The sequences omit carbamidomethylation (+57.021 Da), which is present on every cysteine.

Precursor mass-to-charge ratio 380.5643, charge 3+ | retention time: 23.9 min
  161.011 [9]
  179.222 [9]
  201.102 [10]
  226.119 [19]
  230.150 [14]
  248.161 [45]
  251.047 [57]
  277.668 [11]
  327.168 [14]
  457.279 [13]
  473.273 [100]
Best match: LNKTPIPQTK
Est. probability: 0.90
Close rivals: none
Mods: none
Molecular formula: C51H90N14O15
Precursor mass error: +0.1 ppm
Matched intensity: 72%
Bonds covered: 4 of 9
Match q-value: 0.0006
From protein: Titin (Ttn, A2ASS6)
Protein positions: 24179-24188
Organism: Mus musculus
Order taken from the database: L1-T4, P7-Q8, T9-K10
Interpreted peaks: internal PQ = 226.119; y2-H2O = 230.150; y2 = 248.161; b5²⁺ = 277.668; internal PQT = 327.168; b4 = 457.279; y4 = 473.273

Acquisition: The sample is from Mus musculus. The study examines homozygous knock-in mice carrying the myofibrillar myopathy-associated filamin C p.W2711X truncation to uncover mechanisms of sarcomeric lesion formation. Type I and type II fibers were laser-microdissected from soleus muscle of homozygous and wild-type mice and compared by label-free spectral-counting proteomics. Sample details: material: soleus muscle fiber sarcoplasm, laser-microdissected; extract: tryptic digest. The digesting enzyme was trypsin. Spectrometer: Q Exactive.